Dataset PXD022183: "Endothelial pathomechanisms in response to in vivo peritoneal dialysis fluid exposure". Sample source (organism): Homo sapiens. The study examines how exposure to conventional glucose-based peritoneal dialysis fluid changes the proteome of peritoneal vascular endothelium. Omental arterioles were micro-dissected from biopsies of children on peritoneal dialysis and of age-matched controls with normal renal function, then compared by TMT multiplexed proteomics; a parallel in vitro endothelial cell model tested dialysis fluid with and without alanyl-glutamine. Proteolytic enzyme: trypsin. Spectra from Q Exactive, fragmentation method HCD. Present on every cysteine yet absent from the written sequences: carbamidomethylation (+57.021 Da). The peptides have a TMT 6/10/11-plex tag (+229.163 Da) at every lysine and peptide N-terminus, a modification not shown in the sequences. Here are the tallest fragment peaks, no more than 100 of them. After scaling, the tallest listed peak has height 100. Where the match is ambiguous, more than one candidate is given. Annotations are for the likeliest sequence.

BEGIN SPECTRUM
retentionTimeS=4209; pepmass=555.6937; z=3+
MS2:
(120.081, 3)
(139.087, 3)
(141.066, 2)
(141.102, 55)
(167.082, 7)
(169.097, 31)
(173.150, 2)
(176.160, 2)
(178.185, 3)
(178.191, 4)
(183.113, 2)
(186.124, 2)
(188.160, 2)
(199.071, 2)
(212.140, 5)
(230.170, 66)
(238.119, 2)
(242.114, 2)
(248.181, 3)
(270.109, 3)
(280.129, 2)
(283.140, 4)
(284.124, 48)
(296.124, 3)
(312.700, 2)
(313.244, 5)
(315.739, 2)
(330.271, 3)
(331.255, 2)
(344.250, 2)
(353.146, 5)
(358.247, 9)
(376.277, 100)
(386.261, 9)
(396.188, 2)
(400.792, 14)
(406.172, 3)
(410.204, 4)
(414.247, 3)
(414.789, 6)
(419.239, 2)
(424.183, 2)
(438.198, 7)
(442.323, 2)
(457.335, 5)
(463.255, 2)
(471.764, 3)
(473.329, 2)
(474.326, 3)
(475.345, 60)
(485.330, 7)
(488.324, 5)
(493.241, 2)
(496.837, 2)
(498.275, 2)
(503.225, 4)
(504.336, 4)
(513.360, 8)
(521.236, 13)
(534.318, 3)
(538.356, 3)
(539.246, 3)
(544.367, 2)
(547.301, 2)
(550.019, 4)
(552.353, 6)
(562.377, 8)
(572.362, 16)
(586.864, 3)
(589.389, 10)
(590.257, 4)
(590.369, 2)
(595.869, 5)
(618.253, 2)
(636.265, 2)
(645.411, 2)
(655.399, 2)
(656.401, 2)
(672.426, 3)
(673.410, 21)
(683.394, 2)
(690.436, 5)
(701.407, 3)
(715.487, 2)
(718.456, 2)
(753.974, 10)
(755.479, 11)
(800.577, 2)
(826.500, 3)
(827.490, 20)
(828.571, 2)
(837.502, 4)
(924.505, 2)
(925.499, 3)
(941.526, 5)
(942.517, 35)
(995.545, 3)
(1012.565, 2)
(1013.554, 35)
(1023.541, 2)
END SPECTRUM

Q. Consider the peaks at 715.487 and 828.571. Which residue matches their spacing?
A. A difference of 113.084 is observed; it matches leucine or isoleucine (L/I), residue mass 113.084.

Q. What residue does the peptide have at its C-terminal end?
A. Lysine, K.

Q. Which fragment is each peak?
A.
376.277,y(1)
475.345,y(2)
562.377,y(3)
690.436,y(4)
837.502,y(5)
715.487,b(3)
358.247,b(3)++
828.571,b(4)
414.789,b(4)++
488.324,b(5)++
552.353,b(6)++
595.869,b(7)++
457.335,y(2)-H2O
544.367,y(3)-H2O
672.426,y(4)-H2O
673.410,y(4)-NH3
586.864,b(7)-H2O++
800.577,a(4)
550.019,parent-NH3+++
120.081,imm(F)
230.170,tag ion

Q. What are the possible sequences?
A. KAGIFQSVK
Conf.: 99%

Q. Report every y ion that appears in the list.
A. y1, y2, y3, y4 and y5.

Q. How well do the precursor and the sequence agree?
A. Error in ppm: -0.1 (calculated m/z 555.6937).

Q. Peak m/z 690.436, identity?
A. m/z 690.436 represents y(4), namely the last 4 residues (QSVK), charge 1+.